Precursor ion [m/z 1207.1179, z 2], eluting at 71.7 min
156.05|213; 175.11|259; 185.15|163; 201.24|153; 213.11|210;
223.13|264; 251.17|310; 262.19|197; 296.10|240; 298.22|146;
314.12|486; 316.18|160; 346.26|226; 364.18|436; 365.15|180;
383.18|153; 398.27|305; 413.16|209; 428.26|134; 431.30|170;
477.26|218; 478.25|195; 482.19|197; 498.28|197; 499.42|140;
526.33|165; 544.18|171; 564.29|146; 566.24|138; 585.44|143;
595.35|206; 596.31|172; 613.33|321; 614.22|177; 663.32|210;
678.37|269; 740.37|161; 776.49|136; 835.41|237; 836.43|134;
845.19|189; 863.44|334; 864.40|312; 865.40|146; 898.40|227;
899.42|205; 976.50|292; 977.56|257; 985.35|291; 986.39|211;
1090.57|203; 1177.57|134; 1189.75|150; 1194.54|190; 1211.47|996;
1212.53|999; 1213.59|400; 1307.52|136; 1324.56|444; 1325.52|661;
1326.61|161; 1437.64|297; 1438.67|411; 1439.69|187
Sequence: ISPDTVLHLILPESPGSHEESR (prob. 99%)
PTMs: none
Chemical formula: C105H169N29O36
Mass error: -3.0 ppm
Intensity explained: 28%
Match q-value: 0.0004
Taxon: Homo sapiens
Peak identities:
156.05|213 <n/a>; 175.11|259 <y1>; 185.15|163 <n/a>; 201.24|153 <n/a>; 213.11|210 <n/a>;
223.13|264 <n/a>; 251.17|310 <n/a>; 262.19|197 <y2>; 296.10|240 <n/a>; 298.22|146 <b3>;
314.12|486 <n/a>; 316.18|160 <n/a>; 346.26|226 <n/a>; 364.18|436 <n/a>; 365.15|180 <n/a>;
383.18|153 <n/a>; 398.27|305 <n/a>; 413.16|209 <b4>; 428.26|134 <n/a>; 431.30|170 <n/a>;
477.26|218 <n/a>; 478.25|195 <n/a>; 482.19|197 <n/a>; 498.28|197 <n/a>; 499.42|140 <n/a>;
526.33|165 <n/a>; 544.18|171 <n/a>; 564.29|146 <n/a>; 566.24|138 <n/a>; 585.44|143 <n/a>;
595.35|206 <b6-H2O>; 596.31|172 <n/a>; 613.33|321 <b6>; 614.22|177 <n/a>; 663.32|210 <n/a>;
678.37|269 <n/a>; 740.37|161 <n/a>; 776.49|136 <n/a>; 835.41|237 <n/a>; 836.43|134 <n/a>;
845.19|189 <n/a>; 863.44|334 <b8>; 864.40|312 <n/a>; 865.40|146 <n/a>; 898.40|227 <y8>;
899.42|205 <n/a>; 976.50|292 <b9>; 977.56|257 <n/a>; 985.35|291 <y9>; 986.39|211 <y9 iso1>;
1090.57|203 <n/a>; 1177.57|134 <n/a>; 1189.75|150 <n/a>; 1194.54|190 <n/a>; 1211.47|996 <y11>;
1212.53|999 <n/a>; 1213.59|400 <n/a>; 1307.52|136 <y12-NH3>; 1324.56|444 <y12>; 1325.52|661 <n/a>;
1326.61|161 <n/a>; 1437.64|297 <y13>; 1438.67|411 <n/a>; 1439.69|187 <n/a>

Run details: Taxonomy: Homo sapiens. Experimental condition: run type: fraction series; strain: HCCLM3; material: cultured cells; health: hepatocellular carcinoma; medium: DMEM with 10% fetal bovine serum; extract: whole-cell lysate tryptic peptides, high-pH reversed-phase fractionated; fraction: 6. The protease used was trypsin. The peptide ions were fragmented by HCD; the mass spectrometer was Q Exactive HF. Fragment m/z values are accurate only to about 0.5.